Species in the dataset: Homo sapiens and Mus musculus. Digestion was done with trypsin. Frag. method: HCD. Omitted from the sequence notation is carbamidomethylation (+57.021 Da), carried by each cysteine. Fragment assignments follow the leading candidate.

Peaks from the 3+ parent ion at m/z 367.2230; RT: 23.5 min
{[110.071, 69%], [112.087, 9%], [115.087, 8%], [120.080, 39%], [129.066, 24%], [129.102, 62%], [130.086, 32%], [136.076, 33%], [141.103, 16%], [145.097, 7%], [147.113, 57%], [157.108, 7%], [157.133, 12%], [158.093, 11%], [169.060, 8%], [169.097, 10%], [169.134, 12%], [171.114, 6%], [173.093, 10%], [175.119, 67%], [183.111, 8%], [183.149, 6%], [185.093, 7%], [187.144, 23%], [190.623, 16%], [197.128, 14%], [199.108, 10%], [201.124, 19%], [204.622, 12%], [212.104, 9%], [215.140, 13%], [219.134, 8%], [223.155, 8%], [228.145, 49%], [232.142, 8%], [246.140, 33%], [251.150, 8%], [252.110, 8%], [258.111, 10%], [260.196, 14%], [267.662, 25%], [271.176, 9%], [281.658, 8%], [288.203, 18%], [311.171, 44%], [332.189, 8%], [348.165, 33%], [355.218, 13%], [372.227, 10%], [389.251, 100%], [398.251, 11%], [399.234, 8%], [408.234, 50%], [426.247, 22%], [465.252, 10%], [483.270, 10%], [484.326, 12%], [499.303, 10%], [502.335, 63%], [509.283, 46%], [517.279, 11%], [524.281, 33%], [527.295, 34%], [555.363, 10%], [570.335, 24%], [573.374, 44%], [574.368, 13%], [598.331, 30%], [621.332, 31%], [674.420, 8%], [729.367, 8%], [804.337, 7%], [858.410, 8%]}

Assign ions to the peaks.
175.12 y1 +R, 288.20 y2 +L, 389.25 y3 +T, 502.34 y4 +L, 573.37 y5 +A, 674.42 y6 +T, 228.15 b2 +RA, 426.25 b4 +PT, 527.30 b5 +T, 598.33 b6 +A, 157.11 y1-H2O, 158.09 y1-NH3, 271.18 y2-NH3, 372.23 y3-NH3, 484.33 y4-H2O, 555.36 y5-H2O, 408.23 b4-H2O, 204.62 b4-H2O 2+, 509.28 b5-H2O, 398.25 a4, 499.30 a5, 570.34 a6, 112.09 immonium R-NH3

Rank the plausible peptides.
{"RAPTTALTLR": "near certain"}

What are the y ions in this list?
y1, y2, y3, y4, y5 and y6.

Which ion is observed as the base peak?
Assignment for m/z 389.251: y3, i.e. the last 3 residues (TLR), charge 1+.